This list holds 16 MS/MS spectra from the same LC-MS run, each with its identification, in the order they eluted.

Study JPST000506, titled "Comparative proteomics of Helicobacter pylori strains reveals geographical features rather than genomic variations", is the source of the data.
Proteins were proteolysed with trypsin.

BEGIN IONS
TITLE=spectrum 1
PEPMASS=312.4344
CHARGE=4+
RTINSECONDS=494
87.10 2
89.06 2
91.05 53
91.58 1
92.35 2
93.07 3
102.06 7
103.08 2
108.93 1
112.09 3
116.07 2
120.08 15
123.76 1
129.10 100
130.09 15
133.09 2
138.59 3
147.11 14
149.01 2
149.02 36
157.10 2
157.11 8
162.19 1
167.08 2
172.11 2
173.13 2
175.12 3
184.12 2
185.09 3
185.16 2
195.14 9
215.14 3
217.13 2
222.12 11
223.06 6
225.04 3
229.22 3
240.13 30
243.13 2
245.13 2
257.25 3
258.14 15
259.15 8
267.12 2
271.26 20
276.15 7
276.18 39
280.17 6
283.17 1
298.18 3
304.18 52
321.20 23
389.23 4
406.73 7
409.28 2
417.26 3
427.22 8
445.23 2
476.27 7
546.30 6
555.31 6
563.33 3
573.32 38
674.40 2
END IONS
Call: RFIEKPSLEK (confidence 0.99)
Molecular formula: C57H95N15O16; Intensity explained: 57%; Residues whose order the peaks leave open: R1-F2
Identified fragments:
129.10	y1-H2O
304.18	b2
276.18	a2
573.32	y5
120.08	imm(F)
258.14	y2-H2O
130.09	y1-NH3
147.11	y1
427.22	internal PSLE
102.06	imm(E)
476.27	y4
406.73	y7-H2O++
276.15	y2
555.31	y5-H2O
280.17	internal PSL-H2O
546.30	b4
389.23	y3
417.26	b3
298.18	internal PSL
112.09	imm(R-NH3)
674.40	b5

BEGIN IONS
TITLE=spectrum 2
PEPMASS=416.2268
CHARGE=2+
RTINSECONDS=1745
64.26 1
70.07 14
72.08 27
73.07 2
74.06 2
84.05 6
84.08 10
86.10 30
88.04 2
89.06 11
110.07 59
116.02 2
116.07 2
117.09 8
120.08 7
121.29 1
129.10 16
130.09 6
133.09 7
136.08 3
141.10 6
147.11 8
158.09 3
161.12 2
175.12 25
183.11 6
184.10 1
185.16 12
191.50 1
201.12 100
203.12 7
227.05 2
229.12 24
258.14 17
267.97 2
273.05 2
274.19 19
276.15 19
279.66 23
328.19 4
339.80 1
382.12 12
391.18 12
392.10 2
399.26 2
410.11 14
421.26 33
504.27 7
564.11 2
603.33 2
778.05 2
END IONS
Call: DLVIDEK (confidence 0.99)
Molecular formula: C36H62N8O14; Intensity explained: 49%; Residues whose order the peaks leave open: D1-L2
Identified fragments:
201.12	a2
86.10	imm(L/I)
72.08	imm(V)
229.12	b2
276.15	y2
258.14	y2-H2O
129.10	y1-H2O
391.18	y3
84.08	imm(K-NH3)
147.11	y1
504.27	y4
84.05	imm(E-H2O)
130.09	y1-NH3
328.19	b3
603.33	y5
88.04	a1

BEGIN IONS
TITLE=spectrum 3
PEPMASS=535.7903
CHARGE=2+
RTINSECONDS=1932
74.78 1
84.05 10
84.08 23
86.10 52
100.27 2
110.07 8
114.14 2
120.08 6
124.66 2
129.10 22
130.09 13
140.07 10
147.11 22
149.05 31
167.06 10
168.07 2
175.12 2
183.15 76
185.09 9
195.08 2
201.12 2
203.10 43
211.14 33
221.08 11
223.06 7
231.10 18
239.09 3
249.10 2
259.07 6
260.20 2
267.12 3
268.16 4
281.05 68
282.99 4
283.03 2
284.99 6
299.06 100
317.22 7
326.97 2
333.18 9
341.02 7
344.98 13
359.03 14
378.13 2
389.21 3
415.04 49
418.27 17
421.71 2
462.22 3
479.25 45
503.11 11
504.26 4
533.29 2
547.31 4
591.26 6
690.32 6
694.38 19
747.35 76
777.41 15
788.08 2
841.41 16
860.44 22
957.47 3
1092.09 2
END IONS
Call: IPIGVEEGEK (confidence 0.99)
Molecular formula: C47H79N11O17; Intensity explained: 45%; Residues whose order the peaks leave open: G8-E9
Identified fragments:
183.15	a2
747.35	y7
86.10	imm(L/I)
479.25	y9++
211.14	b2
84.08	imm(K-NH3)
860.44	y8
129.10	y1-H2O
147.11	y1
777.41	b8-H2O
130.09	y1-NH3
84.05	imm(E-H2O)
333.18	y3
591.26	y5
690.32	y6
268.16	internal PIG
462.22	y4
Probably mixed in: TEM[Oxidation]FETGIK (2+, m/z 536.26): b2 231.10, y2 260.20, y3 317.22, b3 378.13, y4 418.27, y5 547.31, y7 841.41

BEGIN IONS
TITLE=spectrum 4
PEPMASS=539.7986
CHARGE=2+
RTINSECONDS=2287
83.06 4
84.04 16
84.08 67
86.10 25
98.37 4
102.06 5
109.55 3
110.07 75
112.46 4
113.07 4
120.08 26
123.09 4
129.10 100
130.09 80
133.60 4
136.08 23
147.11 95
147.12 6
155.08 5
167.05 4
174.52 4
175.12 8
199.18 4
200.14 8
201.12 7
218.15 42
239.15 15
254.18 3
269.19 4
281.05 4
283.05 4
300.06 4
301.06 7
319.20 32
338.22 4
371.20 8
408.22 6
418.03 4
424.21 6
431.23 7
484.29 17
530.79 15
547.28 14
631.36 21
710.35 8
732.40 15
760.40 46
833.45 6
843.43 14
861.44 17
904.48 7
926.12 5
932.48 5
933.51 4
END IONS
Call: VRDLFETAK (confidence 0.99)
Molecular formula: C48H79N13O15; Intensity explained: 74%; Residues whose order the peaks leave open: V1-D3
Identified fragments:
129.10	y1-H2O
147.11	y1
130.09	y1-NH3
84.08	imm(K-NH3)
760.40	b6
218.15	y2
319.20	y3
120.08	imm(F)
86.10	imm(L/I)
631.36	b5
484.29	b4
861.44	b7
84.04	imm(E-H2O)
530.79	precursor-H2O++
732.40	a6
239.15	b2-NH3
843.43	b7-H2O
200.14	y2-H2O
371.20	b3
201.12	y2-NH3
431.23	b7++
833.45	a7
102.06	imm(E)
932.48	b8

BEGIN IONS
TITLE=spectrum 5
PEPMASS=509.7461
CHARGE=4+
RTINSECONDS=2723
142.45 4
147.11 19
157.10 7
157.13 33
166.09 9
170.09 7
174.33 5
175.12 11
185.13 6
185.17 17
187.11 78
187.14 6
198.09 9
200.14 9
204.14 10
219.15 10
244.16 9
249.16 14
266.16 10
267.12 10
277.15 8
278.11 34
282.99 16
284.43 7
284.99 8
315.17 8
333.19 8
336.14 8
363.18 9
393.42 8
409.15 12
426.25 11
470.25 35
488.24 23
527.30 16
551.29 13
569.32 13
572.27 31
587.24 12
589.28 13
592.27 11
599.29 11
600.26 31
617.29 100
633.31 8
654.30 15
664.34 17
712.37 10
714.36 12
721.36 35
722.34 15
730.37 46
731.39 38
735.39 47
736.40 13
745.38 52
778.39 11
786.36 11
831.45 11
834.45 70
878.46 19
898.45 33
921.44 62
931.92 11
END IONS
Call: KTSNGEIYNMYAHTAAHK (confidence 0.99)
Molecular formula: C88H134N26O28S; Intensity explained: 33%; Residues whose order the peaks leave open: K1-G5, N9-M10, A15-H17
Identified fragments:
617.29	b6
735.39	y7
730.37	b7
898.45	y8
600.26	b6-NH3
572.27	y10++
488.24	b5
147.11	y1
664.34	y6
527.30	y5
409.15	internal YNM
599.29	b6-H2O
426.25	y4
712.37	b7-H2O
266.16	y2-H2O

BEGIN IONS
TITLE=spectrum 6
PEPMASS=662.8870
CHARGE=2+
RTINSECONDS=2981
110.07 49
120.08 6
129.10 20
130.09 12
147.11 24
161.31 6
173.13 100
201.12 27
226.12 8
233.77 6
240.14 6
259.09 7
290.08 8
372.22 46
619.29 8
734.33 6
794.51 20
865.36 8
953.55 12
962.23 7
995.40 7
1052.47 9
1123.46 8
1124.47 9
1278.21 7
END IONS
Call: LC[Carbamidomethyl]EKPVLLPQK (confidence 0.90)
Molecular formula: C60H105N15O16S; Intensity explained: 31%; Residues whose order the peaks leave open: L1-K4, P5-L8, P9-Q10
Identified fragments:
372.22	y3
147.11	y1
129.10	y1-H2O
794.51	y7
130.09	y1-NH3
953.55	b8

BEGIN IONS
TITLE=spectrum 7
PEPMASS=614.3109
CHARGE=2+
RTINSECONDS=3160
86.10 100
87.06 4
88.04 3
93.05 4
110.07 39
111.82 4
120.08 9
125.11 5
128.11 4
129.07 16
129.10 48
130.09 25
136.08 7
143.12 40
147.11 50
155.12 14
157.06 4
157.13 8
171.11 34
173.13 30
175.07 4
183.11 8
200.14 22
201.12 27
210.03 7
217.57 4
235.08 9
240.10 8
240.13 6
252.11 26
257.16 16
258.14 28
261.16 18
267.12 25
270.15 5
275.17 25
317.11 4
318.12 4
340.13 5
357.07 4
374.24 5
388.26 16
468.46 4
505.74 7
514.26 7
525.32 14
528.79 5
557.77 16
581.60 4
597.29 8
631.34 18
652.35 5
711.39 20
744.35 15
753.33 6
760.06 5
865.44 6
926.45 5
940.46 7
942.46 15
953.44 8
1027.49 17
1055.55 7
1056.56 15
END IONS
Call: LSSNDWHIQK (confidence 0.99)
Molecular formula: C54H82N16O17; Intensity explained: 57%; Residues whose order the peaks leave open: N4-D5
Identified fragments:
86.10	imm(L/I)
147.11	y1
129.10	y1-H2O
110.07	imm(H)
173.13	a2
258.14	y2-NH3
201.12	b2
130.09	y1-NH3
275.17	y2
711.39	y5
1027.49	y8
557.77	y9++
257.16	y2-H2O
388.26	y3
525.32	y4
953.44	b8
183.11	b2-H2O
940.46	y7
505.74	y8-NH3++
514.26	y8++
270.15	b3-H2O
157.06	internal SS-H2O
317.11	internal SND
175.07	internal SS
87.06	imm(N)
88.04	imm(D)

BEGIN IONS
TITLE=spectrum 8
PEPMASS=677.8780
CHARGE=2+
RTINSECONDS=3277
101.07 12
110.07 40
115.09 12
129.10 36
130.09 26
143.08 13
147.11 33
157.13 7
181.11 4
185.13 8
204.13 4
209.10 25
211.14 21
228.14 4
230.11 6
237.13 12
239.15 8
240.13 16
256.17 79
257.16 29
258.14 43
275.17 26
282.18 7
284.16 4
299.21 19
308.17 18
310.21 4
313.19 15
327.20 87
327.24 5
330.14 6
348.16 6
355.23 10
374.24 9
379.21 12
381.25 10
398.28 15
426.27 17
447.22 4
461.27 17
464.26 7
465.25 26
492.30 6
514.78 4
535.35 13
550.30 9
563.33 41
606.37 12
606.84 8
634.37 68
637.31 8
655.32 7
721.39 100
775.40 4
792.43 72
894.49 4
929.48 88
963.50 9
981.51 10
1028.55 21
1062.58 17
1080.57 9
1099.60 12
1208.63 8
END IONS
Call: AALAVHAPYSVQK (confidence 0.99)
Molecular formula: C62H99N17O17; Intensity explained: 89%; Residues whose order the peaks leave open: P8-Y9
Identified fragments:
721.39	y6
929.48	y8
327.20	b4
256.17	b3
792.43	y7
634.37	b7
258.14	y2-NH3
563.33	b6
110.07	imm(H)
129.10	y1-H2O
147.11	y1
257.16	y2-H2O
130.09	y1-NH3
275.17	y2
465.25	y8++
209.10	internal HA
1028.55	y9
299.21	a4
308.17	internal AVH
426.27	b5
461.27	y4
1062.58	b11-H2O
398.28	a5
143.08	b2
379.21	internal AVHA
237.13	internal VH
101.07	imm(Q)
1099.60	y10
606.37	a7
115.09	a2
981.51	b10
355.23	internal ALAV
1080.57	b11
374.24	y3
550.30	y10++
963.50	b10-H2O
185.13	internal AL
1208.63	b12
606.84	y11++
157.13	internal AL-CO
330.14	internal PYS-H2O
348.16	internal PYS
447.22	internal PYSV
514.78	y9++
775.40	y7-NH3
181.11	internal HA-CO
894.49	b9
228.14	internal VQ

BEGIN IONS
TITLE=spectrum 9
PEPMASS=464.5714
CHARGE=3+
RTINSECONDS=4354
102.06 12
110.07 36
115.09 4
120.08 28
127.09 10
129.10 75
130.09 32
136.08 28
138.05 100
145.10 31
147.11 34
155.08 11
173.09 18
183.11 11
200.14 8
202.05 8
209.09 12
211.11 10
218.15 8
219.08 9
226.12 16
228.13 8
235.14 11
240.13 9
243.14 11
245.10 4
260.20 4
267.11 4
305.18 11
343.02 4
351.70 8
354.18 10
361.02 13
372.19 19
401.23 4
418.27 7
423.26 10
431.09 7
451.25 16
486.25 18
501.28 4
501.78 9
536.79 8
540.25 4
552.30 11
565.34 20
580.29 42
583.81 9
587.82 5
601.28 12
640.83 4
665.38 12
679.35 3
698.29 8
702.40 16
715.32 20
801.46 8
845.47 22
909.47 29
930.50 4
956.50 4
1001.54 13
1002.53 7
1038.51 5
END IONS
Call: AM[Oxidation]TAAEVHFLSAK (confidence 0.99)
Molecular formula: C61H98N16O19S; Intensity explained: 37%; Residues whose order the peaks leave open: A1-M2
Identified fragments:
129.10	y1-H2O
110.07	imm(H)
147.11	y1
130.09	y1-NH3
120.08	imm(F)
565.34	y5
702.40	y6
1001.54	y9
102.06	imm(E)
305.18	y3
155.08	b2-CH4SO
219.08	b2
200.14	y2-H2O
218.15	y2
351.70	y6++
536.79	y10++
801.46	y7
418.27	y4
501.28	y9++
401.23	y7++
930.50	y8

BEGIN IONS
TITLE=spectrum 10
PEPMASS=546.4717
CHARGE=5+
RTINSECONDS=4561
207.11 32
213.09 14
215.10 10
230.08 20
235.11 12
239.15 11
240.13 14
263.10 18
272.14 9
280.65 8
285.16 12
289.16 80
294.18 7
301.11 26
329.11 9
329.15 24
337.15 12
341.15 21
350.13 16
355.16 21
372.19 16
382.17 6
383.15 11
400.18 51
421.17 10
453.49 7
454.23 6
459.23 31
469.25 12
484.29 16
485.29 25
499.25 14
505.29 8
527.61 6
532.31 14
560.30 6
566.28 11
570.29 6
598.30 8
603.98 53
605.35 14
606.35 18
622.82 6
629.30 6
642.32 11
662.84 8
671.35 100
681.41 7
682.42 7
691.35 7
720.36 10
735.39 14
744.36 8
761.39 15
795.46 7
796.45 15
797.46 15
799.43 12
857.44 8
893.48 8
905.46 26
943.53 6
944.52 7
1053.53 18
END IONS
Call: VDNAVASFDPDQKPIVDKNDRDNR (confidence 0.99)
Molecular formula: C114H182N36O42; Intensity explained: 68%; Residues whose order the peaks leave open: V1-D2, P10-D11, V16-D17, K18-D20, R21-D22, N23-R24
Identified fragments:
671.35	y11++
289.16	y2
603.98	y15+++
400.18	b4
207.11	internal SF-CO
459.23	y7++
905.46	y15++
301.11	internal DNA
329.15	b3
341.15	internal PDQ
230.08	internal DN
263.10	internal FD
350.13	internal SFD
372.19	a4
499.25	b5
213.09	internal DP
735.39	y12++
285.16	internal NAV
799.43	y13++
235.11	internal SF
642.32	y16+++
383.15	b4-NH3
566.28	y9++
215.10	b2
421.17	internal ASFD
720.36	y18+++
272.14	y2-NH3
662.84	y11-NH3++
280.65	y4++
691.35	y17+++
560.30	y4
622.82	y10++
382.17	b4-H2O
570.29	b6

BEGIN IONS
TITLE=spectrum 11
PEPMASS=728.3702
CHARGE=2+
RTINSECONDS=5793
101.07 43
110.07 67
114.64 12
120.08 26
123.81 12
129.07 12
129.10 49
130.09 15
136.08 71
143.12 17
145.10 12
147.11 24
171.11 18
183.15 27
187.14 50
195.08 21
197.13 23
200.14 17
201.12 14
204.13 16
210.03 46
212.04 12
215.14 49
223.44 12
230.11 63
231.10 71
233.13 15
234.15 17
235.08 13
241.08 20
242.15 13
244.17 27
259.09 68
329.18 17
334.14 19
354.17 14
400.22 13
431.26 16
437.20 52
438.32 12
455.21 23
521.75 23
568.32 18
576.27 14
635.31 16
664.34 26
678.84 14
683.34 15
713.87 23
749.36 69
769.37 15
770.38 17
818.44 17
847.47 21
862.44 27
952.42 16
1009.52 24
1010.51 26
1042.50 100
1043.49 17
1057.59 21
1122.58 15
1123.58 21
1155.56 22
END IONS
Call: VSM[Oxidation]LFLGHYSASK (confidence 0.99)
Molecular formula: C66H102N16O19S; Intensity explained: 29%; Residues whose order the peaks leave open: G7-A11
Identified fragments:
136.08	imm(Y)
749.36	y7
110.07	imm(H)
129.10	y1-H2O
862.44	y8
120.08	imm(F)
1009.52	y9
147.11	y1
1123.58	y10 13C
334.14	b3
234.15	y2
635.31	y11++
431.26	internal LFLG
130.09	y1-NH3
1122.58	y10
678.84	y12++

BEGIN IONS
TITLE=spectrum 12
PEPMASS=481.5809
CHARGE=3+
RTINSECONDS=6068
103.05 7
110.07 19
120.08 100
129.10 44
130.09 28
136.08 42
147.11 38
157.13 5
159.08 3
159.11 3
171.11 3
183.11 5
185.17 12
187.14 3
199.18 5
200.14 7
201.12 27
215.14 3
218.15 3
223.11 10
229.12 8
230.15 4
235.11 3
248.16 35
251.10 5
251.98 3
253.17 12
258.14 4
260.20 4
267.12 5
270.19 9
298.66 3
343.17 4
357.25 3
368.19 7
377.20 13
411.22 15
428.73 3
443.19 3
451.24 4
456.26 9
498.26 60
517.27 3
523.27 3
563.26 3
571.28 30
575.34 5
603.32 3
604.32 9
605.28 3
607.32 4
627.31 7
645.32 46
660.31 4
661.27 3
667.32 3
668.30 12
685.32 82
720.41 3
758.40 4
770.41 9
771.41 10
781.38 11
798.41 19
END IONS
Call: IRGEDNLFSYTK (confidence 0.99)
Molecular formula: C64H99N17O21; Intensity explained: 74%; Residues whose order the peaks leave open: I1-R2, G3-E4
Identified fragments:
120.08	imm(F)
685.32	b6
498.26	y4
645.32	y5
129.10	y1-H2O
136.08	imm(Y)
147.11	y1
248.16	y2
571.28	b5
130.09	y1-NH3
798.41	b7
411.22	y3
668.30	b6-NH3
253.17	b2-NH3
781.38	b7-NH3
223.11	internal SY-CO
270.19	b2
770.41	a7
456.26	b4
627.31	y5-H2O
251.10	internal SY
230.15	y2-H2O
343.17	b6++
667.32	b6-H2O
235.11	internal FS

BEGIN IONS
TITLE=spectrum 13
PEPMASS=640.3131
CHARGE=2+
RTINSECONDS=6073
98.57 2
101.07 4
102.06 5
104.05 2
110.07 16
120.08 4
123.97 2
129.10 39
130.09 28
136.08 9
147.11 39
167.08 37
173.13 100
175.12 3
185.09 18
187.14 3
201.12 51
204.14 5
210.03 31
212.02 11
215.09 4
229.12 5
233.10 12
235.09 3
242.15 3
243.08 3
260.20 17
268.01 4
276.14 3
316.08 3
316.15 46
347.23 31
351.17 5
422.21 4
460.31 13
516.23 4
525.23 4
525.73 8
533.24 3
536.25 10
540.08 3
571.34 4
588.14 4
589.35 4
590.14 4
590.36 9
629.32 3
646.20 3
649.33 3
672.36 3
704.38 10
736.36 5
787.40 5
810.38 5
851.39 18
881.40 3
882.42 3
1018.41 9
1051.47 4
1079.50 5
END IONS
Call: SLDIDSLNAM[Oxidation]KG (confidence 0.99)
Molecular formula: C52H90N14O21S; Intensity explained: 38%; Residues whose order the peaks leave open: S1-L2, K11-G12
Identified fragments:
173.13	a2
201.12	b2
316.15	b3
851.39	y8
536.25	y5
787.40	y8-CH4SO
736.36	y7
204.14	y2
1079.50	y10
351.17	y3
422.21	y4
672.36	y7-CH4SO
649.33	y6
104.05	imm(M)

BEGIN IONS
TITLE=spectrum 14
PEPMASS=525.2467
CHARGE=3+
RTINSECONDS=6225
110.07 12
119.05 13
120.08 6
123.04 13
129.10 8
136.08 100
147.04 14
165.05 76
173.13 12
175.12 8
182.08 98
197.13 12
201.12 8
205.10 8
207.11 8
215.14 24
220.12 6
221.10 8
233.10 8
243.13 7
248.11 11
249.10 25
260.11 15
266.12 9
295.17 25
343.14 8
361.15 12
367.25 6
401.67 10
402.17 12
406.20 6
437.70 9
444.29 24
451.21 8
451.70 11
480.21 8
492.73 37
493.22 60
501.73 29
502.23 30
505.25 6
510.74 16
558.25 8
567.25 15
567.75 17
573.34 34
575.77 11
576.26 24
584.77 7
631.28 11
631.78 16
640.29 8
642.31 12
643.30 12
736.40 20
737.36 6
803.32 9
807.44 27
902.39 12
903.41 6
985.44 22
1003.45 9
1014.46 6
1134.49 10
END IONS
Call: QHGSLHC[Carbamidomethyl]VTMQLY (confidence 0.90)
Molecular formula: C67H104N20O20S2; Intensity explained: 54%; Residues whose order the peaks leave open: Q1-H2, G3-T9
Identified fragments:
136.08	imm(Y)
182.08	y1
502.23	b9-NH3++
501.73	b9-H2O++
295.17	y2
249.10	b2-NH3
576.26	b10++
567.75	b10-NH3++
510.74	b9++
631.78	b11-NH3++
567.25	b10-H2O++
260.11	internal C[Carbamidomethyl]V
361.15	internal C[Carbamidomethyl]VT
110.07	imm(H)
173.13	internal SL-CO
642.31	b6-H2O
902.39	b8-NH3
643.30	b6-NH3
451.70	b8-NH3++
631.28	b11-H2O++
248.11	b2-H2O
1134.49	b10-NH3
401.67	b7-H2O++
266.12	b2
1003.45	b9-NH3
640.29	b11++
343.14	internal C[Carbamidomethyl]VT-H2O
201.12	internal SL
451.21	b8-H2O++
233.10	internal TM
205.10	internal TM-CO
505.25	b5-H2O
406.20	y3-NH3
Probably mixed in: ELAYEGIVR (2+, m/z 525.29): y1 175.12, b2 243.13, y4 444.29, y5 573.34, y6 736.40, y7 807.44

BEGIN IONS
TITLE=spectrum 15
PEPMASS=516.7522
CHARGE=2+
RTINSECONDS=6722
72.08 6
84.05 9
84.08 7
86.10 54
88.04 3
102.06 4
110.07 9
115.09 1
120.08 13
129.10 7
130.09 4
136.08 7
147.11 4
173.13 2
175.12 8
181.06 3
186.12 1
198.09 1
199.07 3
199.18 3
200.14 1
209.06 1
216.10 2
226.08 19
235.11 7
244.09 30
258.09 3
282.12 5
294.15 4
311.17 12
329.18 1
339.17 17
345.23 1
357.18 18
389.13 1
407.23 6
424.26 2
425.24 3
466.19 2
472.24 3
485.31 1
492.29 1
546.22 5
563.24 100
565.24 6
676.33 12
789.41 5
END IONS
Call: ENLIPC[Carbamidomethyl]MR (confidence 0.99)
Molecular formula: C42H73N13O13S2; Intensity explained: 70%; Residues whose order the peaks leave open: E1-N2, C6-M7
Identified fragments:
563.24	y4
86.10	imm(L/I)
244.09	b2
226.08	b2-H2O
357.18	b3
339.17	b3-H2O
676.33	y5
84.05	imm(E-H2O)
175.12	y1
546.22	y4-NH3
789.41	y6
282.12	y4++
102.06	a1
258.09	internal PC[Carbamidomethyl]
216.10	a2
466.19	y3
329.18	a3

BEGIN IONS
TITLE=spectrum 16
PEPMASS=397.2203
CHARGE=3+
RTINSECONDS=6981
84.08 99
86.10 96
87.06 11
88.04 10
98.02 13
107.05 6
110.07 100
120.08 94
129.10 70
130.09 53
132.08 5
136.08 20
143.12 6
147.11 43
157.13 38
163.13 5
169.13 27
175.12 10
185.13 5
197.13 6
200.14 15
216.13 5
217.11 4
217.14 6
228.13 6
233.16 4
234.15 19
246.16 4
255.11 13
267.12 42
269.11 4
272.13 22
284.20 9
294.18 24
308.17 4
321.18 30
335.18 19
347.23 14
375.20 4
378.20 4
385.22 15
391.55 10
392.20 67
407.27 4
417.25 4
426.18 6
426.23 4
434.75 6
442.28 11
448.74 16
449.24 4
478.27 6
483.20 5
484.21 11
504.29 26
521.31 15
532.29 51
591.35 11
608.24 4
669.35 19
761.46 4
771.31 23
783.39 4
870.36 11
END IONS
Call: DRIFHNLFK (confidence 0.99)
Molecular formula: C56H84N16O13; Intensity explained: 69%; Residues whose order the peaks leave open: D1-R2
Identified fragments:
110.07	imm(H)
84.08	imm(K-NH3)
86.10	imm(L/I)
120.08	imm(F)
129.10	y1-H2O
392.20	b6++
130.09	y1-NH3
532.29	b4
147.11	y1
504.29	a4
294.18	y2
272.13	b2
669.35	b5
335.18	b5++
448.74	b7++
521.31	y4
385.22	b3
200.14	internal NL-CO
255.11	b2-NH3
87.06	imm(N)
88.04	a1
391.55	precursor-NH3+++
228.13	internal NL
407.27	y3
783.39	b6